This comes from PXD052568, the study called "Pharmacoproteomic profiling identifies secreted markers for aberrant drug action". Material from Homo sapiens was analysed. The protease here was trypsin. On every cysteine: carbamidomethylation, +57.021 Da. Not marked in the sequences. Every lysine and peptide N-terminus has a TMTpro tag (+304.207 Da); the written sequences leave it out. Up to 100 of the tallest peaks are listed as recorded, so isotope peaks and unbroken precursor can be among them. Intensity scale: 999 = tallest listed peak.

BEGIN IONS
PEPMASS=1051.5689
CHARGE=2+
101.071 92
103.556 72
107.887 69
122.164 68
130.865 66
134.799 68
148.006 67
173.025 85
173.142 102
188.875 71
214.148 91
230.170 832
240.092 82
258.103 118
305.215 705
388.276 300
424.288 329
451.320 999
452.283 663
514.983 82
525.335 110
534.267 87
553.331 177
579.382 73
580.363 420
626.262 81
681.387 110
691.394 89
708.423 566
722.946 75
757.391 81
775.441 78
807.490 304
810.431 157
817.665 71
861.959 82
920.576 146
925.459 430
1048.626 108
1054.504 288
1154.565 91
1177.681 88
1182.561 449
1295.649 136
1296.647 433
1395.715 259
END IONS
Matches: {"FTQEDEQLVQEK": "99%"}
PTMs: only the fixed ones; Calculated mass: 2101.1188 Da; Mass error: +2.1 ppm; Cleavages seen: 11 of 11; Residues whose order the peaks leave open: none
Peak assignments:
imm. Q	101.07
intact tag	305.22
a1+	424.29
y1+	451.32
b1+	452.28
a2+	525.34
b2+	553.33
y2+	580.36
b3+	681.39
y3-NH3+	691.39
y3+	708.42
y4+	807.49
b4+	810.43
y5+	920.58
b5+	925.46
y6+	1048.63
b6+	1054.50
a7+	1154.57
y7+	1177.68
b7+	1182.56
b8+	1295.65